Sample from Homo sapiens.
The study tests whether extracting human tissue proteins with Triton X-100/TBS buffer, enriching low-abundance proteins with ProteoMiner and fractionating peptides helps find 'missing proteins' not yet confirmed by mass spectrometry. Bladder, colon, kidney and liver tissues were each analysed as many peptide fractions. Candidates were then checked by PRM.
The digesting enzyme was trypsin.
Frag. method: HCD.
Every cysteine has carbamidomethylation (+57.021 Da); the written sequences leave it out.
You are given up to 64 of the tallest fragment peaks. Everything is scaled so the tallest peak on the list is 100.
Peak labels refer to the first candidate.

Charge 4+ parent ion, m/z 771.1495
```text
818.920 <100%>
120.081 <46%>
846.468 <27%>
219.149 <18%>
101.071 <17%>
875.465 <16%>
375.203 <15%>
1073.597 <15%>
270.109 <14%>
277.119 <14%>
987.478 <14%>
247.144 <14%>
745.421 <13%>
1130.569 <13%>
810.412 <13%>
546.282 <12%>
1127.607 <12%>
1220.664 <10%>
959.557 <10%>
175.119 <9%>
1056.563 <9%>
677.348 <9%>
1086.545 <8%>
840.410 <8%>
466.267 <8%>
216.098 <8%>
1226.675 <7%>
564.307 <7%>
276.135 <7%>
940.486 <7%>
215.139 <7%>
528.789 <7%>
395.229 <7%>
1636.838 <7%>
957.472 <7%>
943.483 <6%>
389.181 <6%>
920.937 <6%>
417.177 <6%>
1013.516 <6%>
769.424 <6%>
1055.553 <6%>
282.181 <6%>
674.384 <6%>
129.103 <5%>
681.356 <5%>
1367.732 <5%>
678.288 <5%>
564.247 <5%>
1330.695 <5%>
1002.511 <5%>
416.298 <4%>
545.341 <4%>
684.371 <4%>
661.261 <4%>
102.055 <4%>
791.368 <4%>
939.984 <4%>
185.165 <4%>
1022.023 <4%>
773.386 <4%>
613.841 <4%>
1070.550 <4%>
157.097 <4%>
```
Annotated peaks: y1+ +R (175.12); y3+ +IK (416.30); y4+ +E (545.34); y5+ +E (674.38); y6+ +A (745.42); y7+ +T (846.47); y8+ +L (959.56); y9+ +N (1073.60); y10+ +F (1220.66); y11+ +F (1367.73); y11++ (684.37); y14+ +PGD (1636.84); y14++ (818.92); y14+++ (546.28); y15++ +L (875.47); y16++ +E (939.98); y17++ +F (1013.52); y24++++ (677.35); b2+ +VF (247.14); b3+ +Q (375.20); b7+ (769.42); b10+ +ASQ (1055.55); y9-NH3+ (1056.56); y9-NH3++ (528.79); y14-NH3++ (810.41); a2+ (219.15); internal LT (215.14); internal SQ (216.10); internal PGD (270.11); internal FQ (276.14); internal FE (277.12); internal PLA (282.18); internal PSPL (395.23); internal PGDF (417.18); internal PSPLA (466.27); internal PGDFF (564.25); internal PGDFFN (678.29); imm. Q (101.07); imm. E (102.06); imm. F (120.08); y16++ M+1 (940.49)
Match: VFQPSPLASQFELPGDFFNLTAEEIKR via the M+1 peak
Certainty: 0.90
Mods: none
Molecular formula: C143H214N34O42
Share of listed intensity explained: 77%
Source protein: UBX domain-containing protein 6 (UBXN6, Q9BZV1)
Location: 276-302
Precursor neutral mass: 3080.569 Da (M+1 peak)